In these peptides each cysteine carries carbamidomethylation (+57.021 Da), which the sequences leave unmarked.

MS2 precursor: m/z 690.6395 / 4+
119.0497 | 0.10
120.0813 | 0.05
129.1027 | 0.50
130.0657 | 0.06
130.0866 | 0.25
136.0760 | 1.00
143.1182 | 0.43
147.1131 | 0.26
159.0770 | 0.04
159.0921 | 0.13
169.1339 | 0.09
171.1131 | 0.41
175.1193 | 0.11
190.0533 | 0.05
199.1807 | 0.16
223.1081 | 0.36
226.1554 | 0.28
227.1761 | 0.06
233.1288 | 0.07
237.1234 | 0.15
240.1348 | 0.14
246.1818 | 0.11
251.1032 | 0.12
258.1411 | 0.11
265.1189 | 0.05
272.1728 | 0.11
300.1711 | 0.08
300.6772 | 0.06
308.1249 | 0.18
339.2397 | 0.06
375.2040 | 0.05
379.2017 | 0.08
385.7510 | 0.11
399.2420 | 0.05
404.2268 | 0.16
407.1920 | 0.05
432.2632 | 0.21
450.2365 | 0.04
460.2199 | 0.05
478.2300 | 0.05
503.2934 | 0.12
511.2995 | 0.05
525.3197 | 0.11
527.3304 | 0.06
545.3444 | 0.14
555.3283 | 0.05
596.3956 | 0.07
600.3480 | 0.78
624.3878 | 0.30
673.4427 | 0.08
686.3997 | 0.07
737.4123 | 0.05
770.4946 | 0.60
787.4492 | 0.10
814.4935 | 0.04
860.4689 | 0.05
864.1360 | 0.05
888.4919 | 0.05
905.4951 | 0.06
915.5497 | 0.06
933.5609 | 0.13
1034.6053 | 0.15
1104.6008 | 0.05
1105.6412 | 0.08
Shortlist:
* VASYGVKPRYGLVTYATYPKIWVK | 0.99
Share of listed intensity explained: 70%; Cleavages seen: 11 of 23; Organism: Homo sapiens
What each peak is:
* 129.1027 = y1-H2O
* 130.0866 = y1-NH3
* 136.0760 = Y immonium
* 143.1182 = a2
* 147.1131 = y1
* 159.0770 = int. AS
* 159.0921 = W immonium
* 171.1131 = b2
* 223.1081 = int. SY-CO
* 226.1554 = int. KP
* 237.1234 = int. TY-CO
* 240.1348 = b3-H2O
* 246.1818 = y2
* 251.1032 = int. SY
* 265.1189 = int. TY
* 300.1711 = int. IW
* 308.1249 = int. SYG
* 339.2397 = int. PKI
* 385.7510 = y6^2
* 399.2420 = int. IWV
* 407.1920 = int. SYGV
* 432.2632 = y3
* 450.2365 = a5
* 460.2199 = b5-H2O
* 478.2300 = b5
* 525.3197 = int. PKIW
* 545.3444 = y4
* 624.3878 = int. PKIWV
* 673.4427 = y5
* 686.3997 = int. PRYGLV
* 737.4123 = b14-H2O^2
* 770.4946 = y6
* 933.5609 = y7
* 1034.6053 = y8
* 1105.6412 = y9

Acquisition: The sample was obtained from Homo sapiens. Digestion protease: trypsin. Fragmentation mode: HCD.